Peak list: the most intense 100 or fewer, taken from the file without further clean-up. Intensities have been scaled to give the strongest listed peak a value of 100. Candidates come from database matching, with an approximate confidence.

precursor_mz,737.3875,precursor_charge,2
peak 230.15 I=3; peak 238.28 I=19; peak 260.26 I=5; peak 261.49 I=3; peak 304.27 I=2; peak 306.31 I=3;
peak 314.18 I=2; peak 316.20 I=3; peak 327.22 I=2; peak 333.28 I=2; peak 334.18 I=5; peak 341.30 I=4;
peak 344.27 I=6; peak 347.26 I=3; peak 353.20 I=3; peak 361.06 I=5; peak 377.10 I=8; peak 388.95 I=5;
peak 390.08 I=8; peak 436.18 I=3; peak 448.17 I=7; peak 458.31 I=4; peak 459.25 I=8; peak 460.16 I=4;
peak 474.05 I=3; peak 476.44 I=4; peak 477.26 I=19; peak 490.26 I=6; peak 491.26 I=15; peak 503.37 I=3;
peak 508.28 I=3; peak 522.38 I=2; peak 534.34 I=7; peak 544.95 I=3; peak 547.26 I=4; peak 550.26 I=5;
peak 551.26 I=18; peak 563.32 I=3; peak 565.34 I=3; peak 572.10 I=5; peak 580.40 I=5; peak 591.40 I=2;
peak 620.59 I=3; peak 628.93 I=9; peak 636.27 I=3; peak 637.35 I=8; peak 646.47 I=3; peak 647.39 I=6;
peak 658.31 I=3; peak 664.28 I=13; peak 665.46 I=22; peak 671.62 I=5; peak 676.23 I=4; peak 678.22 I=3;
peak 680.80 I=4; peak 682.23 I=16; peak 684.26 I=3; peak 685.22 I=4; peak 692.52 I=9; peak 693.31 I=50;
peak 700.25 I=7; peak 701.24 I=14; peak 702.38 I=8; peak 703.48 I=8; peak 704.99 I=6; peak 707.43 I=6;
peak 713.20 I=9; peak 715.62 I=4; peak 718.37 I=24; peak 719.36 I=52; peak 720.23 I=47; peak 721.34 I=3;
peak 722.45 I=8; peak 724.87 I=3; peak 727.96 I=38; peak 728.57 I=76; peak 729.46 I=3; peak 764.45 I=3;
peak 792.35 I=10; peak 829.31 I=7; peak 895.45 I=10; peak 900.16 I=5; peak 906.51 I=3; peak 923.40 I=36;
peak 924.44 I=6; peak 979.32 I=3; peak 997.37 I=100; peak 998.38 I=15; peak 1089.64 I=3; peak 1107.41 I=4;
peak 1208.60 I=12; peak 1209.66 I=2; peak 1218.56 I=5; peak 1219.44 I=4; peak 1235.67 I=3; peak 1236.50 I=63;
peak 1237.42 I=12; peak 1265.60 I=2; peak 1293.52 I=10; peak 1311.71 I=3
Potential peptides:
1. LSNR(+6.02)PAFMPSEGR(+6.02) (confidence 0.99)
Formula: C50[13C]12H100N20O19S
Bond coverage: 7 of 12
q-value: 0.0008
Precursor neutral mass: 1472.760 Da
Order not shown by the fragments: L1-R4, P5-A6, P9-S10
Interpreted peaks: {"436.18": "y4-H2O", "459.25": "b4-H2O", "477.26": "b4", "551.26": "y5", "664.28": "y6-H2O", "682.23": "y6", "728.57": "precursor-H2O²⁺", "792.35": "b7", "829.31": "y7", "895.45": "a8", "923.40": "b8", "924.44": "b8 M+1", "979.32": "y9-H2O", "997.37": "y9", "998.38": "y9 M+1", "1107.41": "b10", "1218.56": "b11-H2O", "1236.50": "b11", "1237.42": "b11 M+1", "1265.60": "a12", "1293.52": "b12"}

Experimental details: Source species: Mus musculus. Conditions of this sample: strain: TtT/GF; material: cultured cells; silac mix: vehicle (light) and SB431542 TGFβ receptor I inhibitor (heavy); fraction: fraction 23. Enzymatic digestion was performed using trypsin. Run on LTQ Orbitrap. MS2 resolution: low (0.5 m/z tolerance).